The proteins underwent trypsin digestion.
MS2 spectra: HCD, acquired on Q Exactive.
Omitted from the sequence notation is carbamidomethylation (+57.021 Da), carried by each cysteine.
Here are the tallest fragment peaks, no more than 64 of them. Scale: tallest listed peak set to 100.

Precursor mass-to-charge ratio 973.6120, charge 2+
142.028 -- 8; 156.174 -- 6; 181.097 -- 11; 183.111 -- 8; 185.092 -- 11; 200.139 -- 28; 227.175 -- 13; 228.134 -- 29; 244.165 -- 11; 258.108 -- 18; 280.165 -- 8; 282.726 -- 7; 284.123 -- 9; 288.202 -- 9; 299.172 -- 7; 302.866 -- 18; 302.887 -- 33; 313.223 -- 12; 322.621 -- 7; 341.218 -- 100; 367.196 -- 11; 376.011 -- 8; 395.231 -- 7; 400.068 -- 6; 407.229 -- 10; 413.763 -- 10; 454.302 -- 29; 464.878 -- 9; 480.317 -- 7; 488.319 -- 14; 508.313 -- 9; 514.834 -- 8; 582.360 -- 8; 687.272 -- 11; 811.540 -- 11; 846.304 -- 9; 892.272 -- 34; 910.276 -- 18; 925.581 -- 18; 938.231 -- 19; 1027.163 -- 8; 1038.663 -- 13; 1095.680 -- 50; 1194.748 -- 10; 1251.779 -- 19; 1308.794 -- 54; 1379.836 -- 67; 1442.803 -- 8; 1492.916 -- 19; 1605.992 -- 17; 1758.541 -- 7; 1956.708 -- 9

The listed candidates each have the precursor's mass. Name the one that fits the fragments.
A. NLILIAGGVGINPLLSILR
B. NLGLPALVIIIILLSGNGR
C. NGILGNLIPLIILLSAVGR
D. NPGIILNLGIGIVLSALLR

Candidate A.

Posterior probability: 0.99
Ion assignments:
- 341.22: b_3
- 1379.84: y_14
- 1308.79: y_13
- 1095.68: y_10
- 228.13: b_2
- 454.30: b_4
- 200.14: a_2
- 1492.92: y_15
- 1251.78: y_12
- 925.58: y_8
- 1605.99: y_16
- 488.32: y_4
- 227.18: LI internal
- 1038.66: y_9
- 313.22: a_3
- 811.54: y_7
- 1194.75: y_11
- 288.20: y_2
- 299.17: IAGG internal